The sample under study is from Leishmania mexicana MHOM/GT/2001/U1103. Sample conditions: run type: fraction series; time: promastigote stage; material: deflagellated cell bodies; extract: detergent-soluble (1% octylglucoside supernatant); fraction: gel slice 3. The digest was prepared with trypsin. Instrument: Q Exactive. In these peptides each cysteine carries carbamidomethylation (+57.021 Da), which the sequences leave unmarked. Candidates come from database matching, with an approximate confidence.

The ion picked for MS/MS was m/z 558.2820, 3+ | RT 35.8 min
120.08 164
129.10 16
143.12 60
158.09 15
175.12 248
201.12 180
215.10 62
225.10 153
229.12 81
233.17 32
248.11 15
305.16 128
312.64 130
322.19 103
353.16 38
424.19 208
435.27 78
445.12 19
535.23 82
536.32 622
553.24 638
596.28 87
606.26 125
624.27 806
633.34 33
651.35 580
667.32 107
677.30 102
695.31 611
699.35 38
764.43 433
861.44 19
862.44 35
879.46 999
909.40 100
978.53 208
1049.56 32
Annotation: 175.12 y1 | 322.19 y2 | 435.27 y3 | 536.32 y4 | 651.35 y5 | 764.43 y6 | 879.46 y7 | 978.53 y8 | 1049.56 y9 | 225.10 b2 | 353.16 b4 | 424.19 b5 | 553.24 b6 | 624.27 b7 | 312.64 b7(2+) | 695.31 b8 | 909.40 b10 | 158.09 y1-NH3 | 305.16 y2-NH3 | 633.34 y5-H2O | 861.44 y7-H2O | 535.23 b6-H2O | 606.26 b7-H2O | 677.30 b8-H2O | 667.32 b14-H2O(2+) | 596.28 a7 | 201.12 internal-DL-CO | 215.10 internal-VD | 229.12 internal-DL | 120.08 imm(F)
Peptide: HSAGAEAAVDLDTLFR
Assignment confidence: very strong, 99%
Modifications: none; Formula: C72H113N21O25; Bond coverage: 13 of 15; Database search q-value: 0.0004; Residues whose order the peaks leave open: H1-S2, A3-G4